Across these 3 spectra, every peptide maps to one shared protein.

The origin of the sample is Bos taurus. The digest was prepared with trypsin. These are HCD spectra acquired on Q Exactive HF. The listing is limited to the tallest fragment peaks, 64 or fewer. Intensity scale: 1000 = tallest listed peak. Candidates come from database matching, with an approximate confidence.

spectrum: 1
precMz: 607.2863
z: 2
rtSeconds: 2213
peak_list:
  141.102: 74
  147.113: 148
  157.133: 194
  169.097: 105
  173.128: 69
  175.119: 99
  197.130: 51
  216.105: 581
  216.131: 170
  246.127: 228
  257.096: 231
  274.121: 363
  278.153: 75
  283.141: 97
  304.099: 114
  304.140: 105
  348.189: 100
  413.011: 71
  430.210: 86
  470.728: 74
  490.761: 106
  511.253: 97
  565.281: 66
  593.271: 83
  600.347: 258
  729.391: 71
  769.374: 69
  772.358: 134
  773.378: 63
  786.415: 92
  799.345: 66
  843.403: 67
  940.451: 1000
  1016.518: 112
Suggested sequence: LC[+57.0215]PANFYSNK
Confidence: 99%
Labelled peaks: {"internal PA-CO": 141.102, "y1+": 147.113, "internal PA": 169.097, "a2+": 246.127, "b2+": 274.121, "internal PAN": 283.141, "y3+": 348.189, "internal PANF": 430.210, "y8++": 470.728, "y4+": 511.253, "internal PANFY": 593.271, "y6+": 772.358, "y7+": 843.403, "y8+": 940.451}

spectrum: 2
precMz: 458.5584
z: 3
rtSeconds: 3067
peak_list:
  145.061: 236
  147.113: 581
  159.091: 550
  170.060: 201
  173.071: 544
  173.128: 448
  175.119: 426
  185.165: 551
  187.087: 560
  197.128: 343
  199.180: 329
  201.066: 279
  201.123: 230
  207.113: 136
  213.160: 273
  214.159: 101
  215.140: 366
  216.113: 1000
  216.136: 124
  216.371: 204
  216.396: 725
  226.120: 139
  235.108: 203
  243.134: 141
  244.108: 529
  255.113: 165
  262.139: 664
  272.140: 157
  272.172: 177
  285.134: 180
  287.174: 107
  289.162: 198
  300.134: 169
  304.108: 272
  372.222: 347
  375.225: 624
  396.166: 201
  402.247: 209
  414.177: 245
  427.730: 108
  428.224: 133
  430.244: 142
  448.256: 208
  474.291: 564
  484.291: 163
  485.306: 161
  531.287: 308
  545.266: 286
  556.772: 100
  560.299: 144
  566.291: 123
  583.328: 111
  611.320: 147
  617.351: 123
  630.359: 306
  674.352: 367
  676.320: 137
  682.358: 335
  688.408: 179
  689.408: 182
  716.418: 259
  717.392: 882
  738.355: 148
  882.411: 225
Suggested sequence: GWEFHSVELNR
Confidence: 99%
Labelled peaks: {"immonium W": 159.091, "y1+": 175.119, "a2+": 216.113, "b2+": 244.108, "y2-NH3+": 272.140, "y2+": 289.162, "internal EFH-H2O": 396.166, "y3+": 402.247, "internal EFH": 414.177, "y7++": 427.730, "y4+": 531.287, "y9-H2O++": 556.772, "y5+": 630.359, "y6+": 717.392}

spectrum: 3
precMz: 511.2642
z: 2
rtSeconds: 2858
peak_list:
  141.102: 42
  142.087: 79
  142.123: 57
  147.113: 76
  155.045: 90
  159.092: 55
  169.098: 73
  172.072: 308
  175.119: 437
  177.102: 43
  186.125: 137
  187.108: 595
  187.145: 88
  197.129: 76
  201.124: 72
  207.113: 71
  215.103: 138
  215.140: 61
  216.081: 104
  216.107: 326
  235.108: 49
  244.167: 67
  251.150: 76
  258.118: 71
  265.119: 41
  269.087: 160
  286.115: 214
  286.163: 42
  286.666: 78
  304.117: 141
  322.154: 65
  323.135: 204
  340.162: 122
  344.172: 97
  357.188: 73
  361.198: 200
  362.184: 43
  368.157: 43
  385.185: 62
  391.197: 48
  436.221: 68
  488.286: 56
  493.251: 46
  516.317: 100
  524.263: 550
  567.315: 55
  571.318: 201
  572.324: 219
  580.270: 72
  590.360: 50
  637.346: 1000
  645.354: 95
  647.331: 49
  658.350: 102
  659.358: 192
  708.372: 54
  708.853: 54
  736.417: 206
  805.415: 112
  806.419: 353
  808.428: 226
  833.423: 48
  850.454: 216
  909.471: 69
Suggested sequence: GNNVLYWR
Confidence: 99%
Labelled peaks: {"b2-NH3+": 155.045, "immonium W": 159.092, "b2+": 172.072, "y1+": 175.119, "a3+": 258.118, "b3-NH3+": 269.087, "b3+": 286.115, "y2-NH3+": 344.172, "a4+": 357.188, "y2+": 361.198, "b4-NH3+": 368.157, "b4+": 385.185, "y3+": 524.263, "y4+": 637.346, "y5+": 736.417, "y6+": 850.454}

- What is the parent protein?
  Endosome-lysosome associated apoptosis and autophagy regulator 1 (ELAPOR1, A0AAA9SZ40).

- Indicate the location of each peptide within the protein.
  GWEFHSVELNR (227-237), GNNVLYWR (238-245), LCPANFYSNK (294-303).

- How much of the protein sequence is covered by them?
  covered=29; length=1006 residues; coverage=3%